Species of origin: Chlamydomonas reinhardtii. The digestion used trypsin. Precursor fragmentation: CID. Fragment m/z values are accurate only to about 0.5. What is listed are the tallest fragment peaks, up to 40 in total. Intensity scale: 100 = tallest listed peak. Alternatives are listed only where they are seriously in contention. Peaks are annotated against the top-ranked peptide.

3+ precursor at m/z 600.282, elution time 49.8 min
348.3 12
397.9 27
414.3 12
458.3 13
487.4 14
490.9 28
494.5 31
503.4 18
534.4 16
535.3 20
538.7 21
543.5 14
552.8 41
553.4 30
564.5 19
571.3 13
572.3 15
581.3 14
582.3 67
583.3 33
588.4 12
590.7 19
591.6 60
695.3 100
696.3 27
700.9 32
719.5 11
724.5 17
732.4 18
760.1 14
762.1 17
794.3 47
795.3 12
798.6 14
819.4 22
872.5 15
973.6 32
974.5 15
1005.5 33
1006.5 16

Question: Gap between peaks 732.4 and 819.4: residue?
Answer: Observed 87.0, residue mass 87.0, matched to serine (S).

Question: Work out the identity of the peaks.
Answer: 535.3: y5, 695.3: y6 +C(cam), 348.3: y6++, 794.3: y7 +V, 397.9: y7++, 490.9: y8++ +W, 534.4: y9++ +S, 732.4: b6, 819.4: b7 +S, 1005.5: b8 +W, 503.4: b8++, 552.8: b9++ +V, 798.6: b13++, 696.3: y6 isotope, 795.3: y7 isotope, 1006.5: b8 isotope

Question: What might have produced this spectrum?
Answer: KFELDVSWVC(cam)DESGK
Confidence: near certain, 99%

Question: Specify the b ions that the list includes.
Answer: b6, b7, b8, b9 and b13.

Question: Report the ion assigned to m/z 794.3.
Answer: Peak m/z 794.3 -> y7: the last 7 residues (VCDESGK), charge 1+.

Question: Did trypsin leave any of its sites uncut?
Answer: After K1; 1 in total.

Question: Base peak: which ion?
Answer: m/z 695.3 is due to y6, that is, the last 6 residues (CDESGK), charge 1+.